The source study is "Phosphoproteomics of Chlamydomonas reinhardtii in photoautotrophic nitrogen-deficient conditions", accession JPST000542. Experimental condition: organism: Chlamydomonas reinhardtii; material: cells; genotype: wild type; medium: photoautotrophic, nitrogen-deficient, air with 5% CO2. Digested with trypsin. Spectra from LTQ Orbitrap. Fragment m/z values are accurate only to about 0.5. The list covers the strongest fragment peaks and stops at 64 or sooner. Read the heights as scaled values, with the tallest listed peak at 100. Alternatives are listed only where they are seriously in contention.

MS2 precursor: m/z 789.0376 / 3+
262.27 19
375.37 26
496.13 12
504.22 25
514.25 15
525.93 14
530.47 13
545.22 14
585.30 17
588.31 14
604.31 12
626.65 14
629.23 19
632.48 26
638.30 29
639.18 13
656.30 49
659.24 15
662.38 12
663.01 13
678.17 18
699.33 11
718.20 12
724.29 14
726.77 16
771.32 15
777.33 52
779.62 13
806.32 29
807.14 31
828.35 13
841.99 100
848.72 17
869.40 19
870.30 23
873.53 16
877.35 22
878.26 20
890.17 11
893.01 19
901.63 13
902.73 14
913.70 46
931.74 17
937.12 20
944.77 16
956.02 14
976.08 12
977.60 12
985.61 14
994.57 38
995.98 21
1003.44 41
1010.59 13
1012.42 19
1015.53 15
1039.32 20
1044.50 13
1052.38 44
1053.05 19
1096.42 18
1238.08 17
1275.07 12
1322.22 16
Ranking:
1) S[+79.9663]SSNGVAAPDAAELAALQQELSR (0.60)
2) SS[+79.9663]SNGVAAPDAAELAALQQELSR (0.20)
3) SSS[+79.9663]NGVAAPDAAELAALQQELSR (0.20)
Annotation (best match): {"841.99": "y16^2", "656.30": "b8-98", "1052.38": "b21^2", "1003.44": "b21-98^2 or y20-18^2", "375.37": "y3", "632.48": "y5", "504.22": "y4", "995.98": "b20^2", "262.27": "y2", "1096.42": "b22^2", "931.74": "b19^2", "585.30": "b7-98", "873.53": "y7", "944.77": "y8", "1015.53": "y9", "514.25": "b6-98", "1010.59": "b12-98", "662.38": "b15-98^2", "496.13": "b5-17"}